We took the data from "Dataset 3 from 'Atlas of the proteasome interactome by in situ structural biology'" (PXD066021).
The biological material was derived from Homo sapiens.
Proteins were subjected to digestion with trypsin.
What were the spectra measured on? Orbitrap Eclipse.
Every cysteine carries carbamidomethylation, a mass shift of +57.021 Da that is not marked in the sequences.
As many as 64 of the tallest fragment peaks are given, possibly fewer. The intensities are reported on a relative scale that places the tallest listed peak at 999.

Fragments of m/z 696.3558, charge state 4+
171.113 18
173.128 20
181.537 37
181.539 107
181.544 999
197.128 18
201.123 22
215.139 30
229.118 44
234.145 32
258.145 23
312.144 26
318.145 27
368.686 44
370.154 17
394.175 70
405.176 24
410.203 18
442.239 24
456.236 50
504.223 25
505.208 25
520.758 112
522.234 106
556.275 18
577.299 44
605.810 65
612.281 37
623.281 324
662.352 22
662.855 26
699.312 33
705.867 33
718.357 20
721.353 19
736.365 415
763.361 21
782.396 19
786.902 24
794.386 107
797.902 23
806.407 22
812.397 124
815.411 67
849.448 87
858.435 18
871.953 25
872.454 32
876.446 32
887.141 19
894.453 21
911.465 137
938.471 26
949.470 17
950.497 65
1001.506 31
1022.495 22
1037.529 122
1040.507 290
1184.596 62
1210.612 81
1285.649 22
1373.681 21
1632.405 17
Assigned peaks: 234.145 y2 | 394.175 y3 | 522.234 y4 | 623.281 y5 | 312.144 y5²⁺ | 736.365 y6 | 368.686 y6²⁺ | 849.448 y7 | 950.497 y8 | 1037.529 y9 | 1184.596 y10 | 1285.649 y11 | 786.902 y14²⁺ | 815.411 y15²⁺ | 871.953 y16²⁺ | 370.154 b3 | 612.281 b5 | 699.312 b6 | 812.397 b7 | 911.465 b8 | 456.236 b8²⁺ | 1040.507 b9 | 520.758 b9²⁺ | 577.299 b10²⁺ | 1210.612 b11 | 605.810 b11²⁺ | 662.352 b12²⁺ | 705.867 b13²⁺ | 504.223 y4-H2O | 505.208 y4-NH3 | 718.357 y6-H2O | 721.353 y13-H2O²⁺ | 806.407 y15-H2O²⁺ | 794.386 b7-H2O | 1022.495 b9-H2O | 171.113 int LG | 173.128 int SL-CO | 197.128 int TI-H2O | 201.123 int SL | 215.139 int TI | 229.118 int VE | 258.145 int GLS | 662.855 b12²⁺ isotope | 872.454 y16²⁺ isotope
Sequence: MTHLESLVELGLSSTFSTILTQCSK - 99%
Modified residues: only the fixed ones | Elemental formula: C120H200N30O41S2 | Calculated mass: 2781.3929 Da | Explained intensity: 66% | Protein match: Proteasome activator complex subunit 4 (PSME4, Q14997) | Protein positions: 575-599 | Species: Homo sapiens | Neutral mass: 2781.394 Da | Residues whose order the peaks leave open: M1-H3, L4-E5, S24-K25